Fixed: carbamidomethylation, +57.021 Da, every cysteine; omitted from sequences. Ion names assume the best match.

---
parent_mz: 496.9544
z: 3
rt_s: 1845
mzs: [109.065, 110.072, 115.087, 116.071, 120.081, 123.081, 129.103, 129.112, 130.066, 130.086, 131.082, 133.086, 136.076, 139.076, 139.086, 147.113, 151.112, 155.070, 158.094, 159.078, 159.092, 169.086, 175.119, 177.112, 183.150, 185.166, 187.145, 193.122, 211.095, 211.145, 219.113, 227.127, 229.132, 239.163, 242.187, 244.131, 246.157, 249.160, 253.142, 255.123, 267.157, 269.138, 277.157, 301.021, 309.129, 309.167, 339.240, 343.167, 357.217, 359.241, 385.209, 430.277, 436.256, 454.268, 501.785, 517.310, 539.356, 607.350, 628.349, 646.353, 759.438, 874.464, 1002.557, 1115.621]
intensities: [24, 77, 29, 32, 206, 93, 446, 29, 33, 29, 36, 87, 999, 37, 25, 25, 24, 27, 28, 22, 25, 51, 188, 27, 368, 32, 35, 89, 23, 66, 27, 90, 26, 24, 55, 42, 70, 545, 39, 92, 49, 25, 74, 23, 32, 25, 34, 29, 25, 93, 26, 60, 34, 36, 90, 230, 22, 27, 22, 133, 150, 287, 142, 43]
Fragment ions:
131.082,int. SA-CO
136.076,Y immonium
158.094,y(1)-NH3
159.078,int. SA
175.119,y(1)
183.150,int. PL-CO
211.145,int. PL
229.132,y(2)-NH3
242.187,int. LK
244.131,int. KD
246.157,y(2)
249.160,a(2)
277.157,b(2)
339.240,int. PLK
357.217,int. LKD
359.241,y(3)
430.277,y(4)
454.268,int. PLKD
501.785,y(9)++
517.310,y(5)
646.353,y(6)
759.438,y(7)
874.464,y(8)
1002.557,y(9)
Peptide candidates:
#1 LYPLKDLESALAR	firm, 99%
Modifications: none
Precursor mass error: +4.4 ppm
Bonds covered: 10 of 12
Protein match: Peptidase C14 caspase domain-containing protein (NITMOv2_3684, A0A0K2GGK9)
Measured neutral mass: 1487.841 Da

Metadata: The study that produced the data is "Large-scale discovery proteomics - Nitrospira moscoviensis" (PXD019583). Species sampled: Nitrospira moscoviensis. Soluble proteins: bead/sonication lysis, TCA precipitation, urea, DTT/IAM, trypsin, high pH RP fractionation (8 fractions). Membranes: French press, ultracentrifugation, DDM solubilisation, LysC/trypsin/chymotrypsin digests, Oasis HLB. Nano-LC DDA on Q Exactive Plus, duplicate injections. Experimental condition: strain: M-1; genome: NZ_CP011801.1; material: cells; medium: NOB mineral salts medium with nitrite; setting: membrane bioreactor, steady state; extract: membrane protein fraction (DDM solubilised). The sample was digested using trypsin.